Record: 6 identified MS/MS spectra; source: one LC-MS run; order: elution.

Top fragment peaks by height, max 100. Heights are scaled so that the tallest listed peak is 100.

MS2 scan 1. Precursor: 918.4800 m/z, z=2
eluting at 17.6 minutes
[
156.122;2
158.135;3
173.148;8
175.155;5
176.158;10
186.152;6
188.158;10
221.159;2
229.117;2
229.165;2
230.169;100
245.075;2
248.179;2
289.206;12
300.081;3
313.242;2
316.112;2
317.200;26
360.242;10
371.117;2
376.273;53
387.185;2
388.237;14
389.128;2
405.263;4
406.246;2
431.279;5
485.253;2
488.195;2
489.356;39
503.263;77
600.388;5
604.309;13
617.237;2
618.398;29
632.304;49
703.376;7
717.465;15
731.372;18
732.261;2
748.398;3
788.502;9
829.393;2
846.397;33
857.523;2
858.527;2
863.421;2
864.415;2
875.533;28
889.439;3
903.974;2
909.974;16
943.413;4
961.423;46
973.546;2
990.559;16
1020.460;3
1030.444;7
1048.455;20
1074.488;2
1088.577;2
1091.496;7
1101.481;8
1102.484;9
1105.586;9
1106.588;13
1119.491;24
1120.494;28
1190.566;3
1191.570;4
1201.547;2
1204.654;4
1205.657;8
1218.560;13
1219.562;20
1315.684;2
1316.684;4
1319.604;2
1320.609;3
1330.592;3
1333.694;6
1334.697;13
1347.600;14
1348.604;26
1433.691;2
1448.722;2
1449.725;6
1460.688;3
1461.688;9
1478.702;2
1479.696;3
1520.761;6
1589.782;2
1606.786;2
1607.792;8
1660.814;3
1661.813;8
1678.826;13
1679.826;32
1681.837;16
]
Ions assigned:
* 230.169 = tag ion
* 503.263 = b(3)
* 376.273 = y(1)
* 632.304 = b(4)
* 961.423 = b(7)
* 489.356 = y(2)
* 846.397 = b(6)
* 618.398 = y(3)
* 875.533 = y(6)
* 1120.494 = b(9) isotope
* 317.200 = b(1)
* 1119.491 = b(9)
* 1048.455 = b(8)
* 731.372 = b(5)
* 990.559 = y(7)
* 717.465 = y(4)
* 1347.600 = b(11)
* 388.237 = b(2)
* 1218.560 = b(10)
* 604.309 = a(4)
* 289.206 = a(1)
* 360.242 = a(2)
* 788.502 = y(5)
* 1105.586 = y(8)
* 1102.484 = b(9)-H2O isotope
* 1101.481 = b(9)-H2O
* 703.376 = a(5)
* 1091.496 = a(9)
* 1030.444 = b(8)-H2O
* 1333.694 = y(10)
* 600.388 = y(3)-H2O
* 1204.654 = y(9)
* 1191.570 = a(10) isotope
* 943.413 = b(7)-H2O
* 1460.688 = b(12)
* 1020.460 = a(8)
* 1190.566 = a(10)
* 1448.722 = y(11)
* 229.117 = internal EV
* 316.112 = internal ADE
* 1315.684 = y(10)-H2O
* 389.128 = internal DDSA
* 857.523 = y(6)-H2O
* 245.075 = internal DE
* 387.185 = internal SAVE
* 1319.604 = a(11)
* 485.253 = b(3)-H2O
Peptide candidates:
1) (tmt)-SADEVDDSAVELK(tmt) (near certain)

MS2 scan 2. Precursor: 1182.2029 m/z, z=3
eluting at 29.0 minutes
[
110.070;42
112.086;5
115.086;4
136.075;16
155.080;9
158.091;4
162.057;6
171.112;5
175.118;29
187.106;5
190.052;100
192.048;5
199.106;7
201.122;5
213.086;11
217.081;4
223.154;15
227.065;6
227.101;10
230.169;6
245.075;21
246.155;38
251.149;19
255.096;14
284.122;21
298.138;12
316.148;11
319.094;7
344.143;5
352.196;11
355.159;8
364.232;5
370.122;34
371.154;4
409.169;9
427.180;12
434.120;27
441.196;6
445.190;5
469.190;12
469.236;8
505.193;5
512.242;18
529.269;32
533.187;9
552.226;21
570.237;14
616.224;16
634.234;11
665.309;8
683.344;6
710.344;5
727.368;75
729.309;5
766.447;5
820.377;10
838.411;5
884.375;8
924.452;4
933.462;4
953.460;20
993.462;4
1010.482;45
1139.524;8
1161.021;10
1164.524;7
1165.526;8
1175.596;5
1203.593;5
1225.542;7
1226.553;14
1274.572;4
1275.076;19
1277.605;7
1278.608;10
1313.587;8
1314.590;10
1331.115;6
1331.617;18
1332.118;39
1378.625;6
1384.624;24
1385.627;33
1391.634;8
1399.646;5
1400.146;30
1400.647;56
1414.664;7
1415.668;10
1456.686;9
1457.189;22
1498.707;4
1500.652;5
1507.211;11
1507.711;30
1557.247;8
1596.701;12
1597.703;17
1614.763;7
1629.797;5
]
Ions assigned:
* 190.052 = b(1)
* 727.368 = y(7)
* 1010.482 = y(10)
* 110.070 = imm(H)
* 246.155 = y(2)
* 370.122 = b(3)-CH4SO
* 1385.627 = y(14) isotope
* 529.269 = y(5)
* 175.118 = y(1)
* 434.120 = b(3)
* 1384.624 = y(14)
* 284.122 = internal PDA
* 245.075 = internal ED
* 953.460 = y(9)
* 251.149 = internal LH
* 512.242 = y(5)-NH3
* 1597.703 = y(16) isotope
* 616.224 = b(5)-H2O
* 136.075 = imm(Y)
* 223.154 = internal LH-CO
* 255.096 = b(2)-CH4SO
* 570.237 = b(5)-CH4SO
* 1226.553 = y(12)
* 1596.701 = y(16)
* 469.190 = b(4)-CH4SO
* 298.138 = internal DVT-H2O
* 634.234 = b(5)
* 316.148 = internal DVT
* 352.196 = internal TLH
* 213.086 = internal PD
* 820.377 = b(7)-CH4SO
* 1314.590 = y(13) isotope
* 227.101 = internal PE
* 155.080 = internal GP
* 533.187 = b(4)
* 1139.524 = y(11)
* 1313.587 = y(13)
* 884.375 = b(7)
* 355.159 = internal PGEA
* 199.106 = internal PT
* 319.094 = b(2)
* 227.065 = internal ED-H2O
* 162.057 = a(1)
* 1331.115 = y(25)^2+
* 1399.646 = y(26)^2+
* 171.112 = internal PT-CO
* 112.086 = imm(R-NH3)
* 201.122 = internal VT
* 445.190 = internal EDVT
* 729.309 = b(6)-H2O
* 710.344 = y(7)-NH3
* 505.193 = a(4)
* 344.143 = internal EDV
* 364.232 = internal LHI
* 1274.572 = y(24)^2+
* 993.462 = y(10)-NH3
* 217.081 = internal SE
* 371.154 = internal PDAS
* 158.091 = y(1)-NH3
* 933.462 = b(8)-CH4SO
Peptide candidates:
1) (ac)-M(ox)EDVTLHIVERPYSGYPDASSEGPEPTPGEAR (near certain)

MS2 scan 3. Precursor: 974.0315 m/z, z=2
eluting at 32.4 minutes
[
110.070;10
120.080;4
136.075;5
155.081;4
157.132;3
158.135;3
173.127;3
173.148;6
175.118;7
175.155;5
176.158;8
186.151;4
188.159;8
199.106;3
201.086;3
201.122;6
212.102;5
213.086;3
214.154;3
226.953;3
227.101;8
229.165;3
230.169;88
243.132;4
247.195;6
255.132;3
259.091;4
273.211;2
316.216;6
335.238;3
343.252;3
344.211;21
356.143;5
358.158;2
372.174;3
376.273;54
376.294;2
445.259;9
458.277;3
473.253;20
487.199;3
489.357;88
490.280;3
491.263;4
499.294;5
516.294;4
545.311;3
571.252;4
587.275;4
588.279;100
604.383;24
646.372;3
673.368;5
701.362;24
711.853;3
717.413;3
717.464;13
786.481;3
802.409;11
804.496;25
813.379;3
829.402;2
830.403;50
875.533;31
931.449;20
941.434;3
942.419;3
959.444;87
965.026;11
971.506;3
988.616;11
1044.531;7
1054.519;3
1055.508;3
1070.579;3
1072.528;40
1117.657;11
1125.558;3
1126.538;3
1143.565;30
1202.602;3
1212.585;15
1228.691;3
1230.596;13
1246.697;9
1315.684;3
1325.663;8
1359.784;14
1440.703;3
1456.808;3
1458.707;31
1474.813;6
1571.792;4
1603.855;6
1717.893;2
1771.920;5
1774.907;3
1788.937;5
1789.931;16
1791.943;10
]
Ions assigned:
* 588.279 = b(3)
* 489.357 = y(2)
* 230.169 = tag ion
* 959.444 = b(6)
* 376.273 = y(1)
* 830.403 = b(5)
* 1072.528 = b(7)
* 1458.707 = b(11)
* 875.533 = y(6)
* 1143.565 = b(8)
* 804.496 = y(5)
* 604.383 = y(3)
* 701.362 = b(4)
* 344.211 = b(1)
* 473.253 = b(2)
* 931.449 = a(6)
* 1212.585 = b(9)-H2O
* 1359.784 = y(10)
* 1230.596 = b(9)
* 717.464 = y(4)
* 965.026 = p-H2O^2+
* 802.409 = a(5)
* 1117.657 = y(8)
* 988.616 = y(7)
* 1246.697 = y(9)
* 445.259 = a(2)
* 1325.663 = b(10)-H2O
* 1044.531 = a(7)
* 201.122 = internal SI
* 1474.813 = y(11)
* 316.216 = a(1)
* 1603.855 = y(12)
* 673.368 = a(4)
* 1571.792 = b(12)
* 259.091 = internal EE
* 243.132 = internal LE
* 571.252 = b(3)-NH3
* 941.434 = b(6)-H2O
* 173.127 = internal SI-CO
* 1054.519 = b(7)-H2O
* 942.419 = b(6)-NH3
* 1055.508 = b(7)-NH3
* 1440.703 = b(11)-H2O
* 487.199 = internal EDLE
* 1202.602 = a(9)
* 1456.808 = y(11)-H2O
* 786.481 = y(5)-H2O
* 1228.691 = y(9)-H2O
* 1126.538 = b(8)-NH3
* 1125.558 = b(8)-H2O
* 813.379 = b(5)-NH3
* 372.174 = internal LEE
* 358.158 = internal EDL
Peptide candidates:
1) (tmt)-NEDLEEIASIDLK(tmt) (near certain)

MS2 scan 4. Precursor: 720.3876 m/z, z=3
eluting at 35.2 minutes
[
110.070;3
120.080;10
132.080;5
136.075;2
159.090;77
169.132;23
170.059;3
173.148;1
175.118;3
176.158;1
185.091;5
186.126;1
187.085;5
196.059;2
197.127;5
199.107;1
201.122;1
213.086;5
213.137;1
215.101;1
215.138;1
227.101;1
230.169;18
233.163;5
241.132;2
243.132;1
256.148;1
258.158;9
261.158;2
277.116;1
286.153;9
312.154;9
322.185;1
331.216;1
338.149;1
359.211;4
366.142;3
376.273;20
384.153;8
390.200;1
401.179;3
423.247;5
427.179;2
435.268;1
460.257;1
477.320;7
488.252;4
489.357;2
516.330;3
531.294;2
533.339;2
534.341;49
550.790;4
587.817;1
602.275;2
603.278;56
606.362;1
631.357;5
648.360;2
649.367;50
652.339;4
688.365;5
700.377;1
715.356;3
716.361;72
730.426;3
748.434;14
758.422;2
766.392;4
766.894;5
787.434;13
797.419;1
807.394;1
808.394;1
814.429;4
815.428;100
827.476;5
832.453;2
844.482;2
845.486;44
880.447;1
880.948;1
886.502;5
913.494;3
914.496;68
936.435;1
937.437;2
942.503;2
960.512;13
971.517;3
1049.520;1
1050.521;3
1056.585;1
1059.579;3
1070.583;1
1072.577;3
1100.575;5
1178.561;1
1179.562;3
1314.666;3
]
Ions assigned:
* 815.428 = b(5)
* 159.090 = imm(W)
* 716.361 = b(4)
* 914.496 = b(6)
* 603.278 = b(3)
* 649.367 = y(4)
* 534.341 = y(3)
* 845.486 = y(6)
* 169.132 = internal PV-CO
* 376.273 = y(1)
* 230.169 = tag ion
* 748.434 = y(5)
* 787.434 = a(5)
* 960.512 = y(7)
* 258.158 = internal VW-CO
* 312.154 = internal VDP
* 286.153 = internal VW
* 477.320 = y(2)
* 197.127 = internal PV
* 688.365 = a(4)
* 1100.575 = b(7)
* 886.502 = a(6)
* 185.091 = internal DP-CO
* 213.086 = internal DP
* 827.476 = y(6)-H2O
* 631.357 = y(4)-H2O
* 423.247 = y(6)^2+
* 359.211 = b(1)
* 488.252 = b(2)
* 516.330 = y(3)-H2O
* 1314.666 = b(9)
* 1059.579 = y(8)
* 730.426 = y(5)-H2O
* 401.179 = internal WVD
* 1072.577 = a(7)
* 427.179 = internal DPVD
* 942.503 = y(7)-H2O
* 797.419 = b(5)-H2O
* 460.257 = a(2)
* 331.216 = a(1)
* 215.101 = internal VD
Peptide candidates:
1) (tmt)-EEDLVVWVDPVDGTK(tmt) (near certain)

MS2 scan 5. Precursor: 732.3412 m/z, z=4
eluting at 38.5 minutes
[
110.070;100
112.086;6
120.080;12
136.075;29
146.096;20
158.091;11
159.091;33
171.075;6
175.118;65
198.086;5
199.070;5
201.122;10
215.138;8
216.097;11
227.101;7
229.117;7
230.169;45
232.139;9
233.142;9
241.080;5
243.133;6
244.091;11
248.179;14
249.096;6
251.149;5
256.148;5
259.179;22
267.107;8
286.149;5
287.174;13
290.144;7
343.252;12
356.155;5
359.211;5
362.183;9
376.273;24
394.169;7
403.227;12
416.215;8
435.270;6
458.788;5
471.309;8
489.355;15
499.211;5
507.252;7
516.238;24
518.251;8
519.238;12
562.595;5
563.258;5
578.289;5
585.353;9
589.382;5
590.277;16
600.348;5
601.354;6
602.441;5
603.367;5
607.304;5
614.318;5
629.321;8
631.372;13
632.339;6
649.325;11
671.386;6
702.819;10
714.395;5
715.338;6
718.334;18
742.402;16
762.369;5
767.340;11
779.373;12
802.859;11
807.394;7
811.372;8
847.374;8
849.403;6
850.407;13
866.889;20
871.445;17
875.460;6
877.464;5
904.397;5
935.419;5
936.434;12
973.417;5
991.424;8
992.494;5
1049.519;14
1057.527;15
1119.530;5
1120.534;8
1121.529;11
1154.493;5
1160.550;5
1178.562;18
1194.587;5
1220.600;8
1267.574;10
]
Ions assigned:
* 110.070 = imm(H)
* 175.118 = y(1)
* 230.169 = tag ion
* 159.091 = imm(W)
* 136.075 = imm(Y)
* 516.238 = y(4)
* 866.889 = b(13)^2+
* 718.334 = b(4)
* 871.445 = y(7)
* 590.277 = b(3)
* 742.402 = y(6)
* 1057.527 = y(8)
* 519.238 = b(2)
* 158.091 = y(1)-NH3
* 767.340 = b(11)^2+
* 802.859 = b(12)^2+
* 1267.574 = b(9)
* 702.819 = b(10)^2+
* 991.424 = b(7)
* 629.321 = y(5)
* 847.374 = b(5)
* 267.107 = internal HE
* 215.138 = internal EL-CO
* 290.144 = y(2)
* 227.101 = internal PE
* 243.133 = internal EL
* 249.096 = internal HE-H2O
* 112.086 = imm(R-NH3)
* 1154.493 = b(8)
* 973.417 = b(7)-H2O
* 499.211 = y(4)-NH3
* 251.149 = internal LH
* 1194.587 = y(9)
* 904.397 = b(6)
* 935.419 = b(14)^2+
Peptide candidates:
1) (tmt)-C(cam)EAQEGSYLHEAQHWELLPEDR (near certain)

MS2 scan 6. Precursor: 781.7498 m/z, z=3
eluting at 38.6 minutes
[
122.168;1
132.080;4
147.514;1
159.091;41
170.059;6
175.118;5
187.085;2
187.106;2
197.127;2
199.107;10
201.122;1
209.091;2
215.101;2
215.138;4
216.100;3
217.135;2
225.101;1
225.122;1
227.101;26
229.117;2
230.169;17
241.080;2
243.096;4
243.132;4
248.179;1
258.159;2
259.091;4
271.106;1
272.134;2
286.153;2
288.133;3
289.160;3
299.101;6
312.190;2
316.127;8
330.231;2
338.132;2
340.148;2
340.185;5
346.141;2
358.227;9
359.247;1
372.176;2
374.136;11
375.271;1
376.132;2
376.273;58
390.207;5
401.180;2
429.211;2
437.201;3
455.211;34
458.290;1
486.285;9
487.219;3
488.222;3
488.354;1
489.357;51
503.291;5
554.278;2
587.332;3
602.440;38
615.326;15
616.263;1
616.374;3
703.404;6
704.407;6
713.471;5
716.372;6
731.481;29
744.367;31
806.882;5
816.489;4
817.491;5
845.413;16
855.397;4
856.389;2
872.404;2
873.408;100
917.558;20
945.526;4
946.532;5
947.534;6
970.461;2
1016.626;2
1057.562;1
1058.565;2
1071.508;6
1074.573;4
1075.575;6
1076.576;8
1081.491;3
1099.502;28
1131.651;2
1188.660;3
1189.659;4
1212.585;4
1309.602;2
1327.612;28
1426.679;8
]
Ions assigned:
* 873.408 = b(5)
* 376.273 = y(1)
* 489.357 = y(2)
* 159.091 = imm(W)
* 602.440 = y(3)
* 455.211 = internal PEID
* 744.367 = b(4)
* 731.481 = y(4)
* 1099.502 = b(7)
* 1327.612 = b(9)
* 227.101 = internal EP
* 917.558 = y(5)
* 230.169 = tag ion
* 845.413 = a(5)
* 615.326 = b(3)
* 199.107 = internal EP-CO
* 358.227 = b(1)
* 486.285 = b(2)
* 316.127 = internal WE
* 1426.679 = b(10)
* 716.372 = a(4)
* 1071.508 = a(7)
* 713.471 = y(4)-H2O
* 340.185 = internal PEI
* 1212.585 = b(8)
* 243.132 = internal EI
* 215.138 = internal EI-CO
* 855.397 = b(5)-H2O
* 259.091 = internal EE
* 587.332 = a(3)
* 1081.491 = b(7)-H2O
* 288.133 = internal WE-CO
* 187.106 = internal DV-CO
* 229.117 = internal ID
* 1309.602 = b(9)-H2O
* 970.461 = b(6)
* 286.153 = internal VW
* 1131.651 = y(7)
* 1016.626 = y(6)
* 241.080 = internal EE-H2O
* 330.231 = a(1)
* 856.389 = b(5)-NH3
* 215.101 = internal DV
* 429.211 = internal WEL
* 554.278 = internal PEIDV
* 401.180 = internal DVW
* 209.091 = internal EP-H2O
* 258.159 = internal VW-CO
* 201.122 = internal ID-CO
* 458.290 = a(2)
* 225.122 = internal EI-H2O
* 359.247 = y(1)-NH3
Peptide candidates:
1) (tmt)-QQEEEPEIDVWELLK(tmt) (near certain)

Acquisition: They suggest casein labelled with tandem mass tags (TMT) and measured in four runs, possibly as a method or standard test. Protease used: trypsin. How were the ions fragmented? By HCD.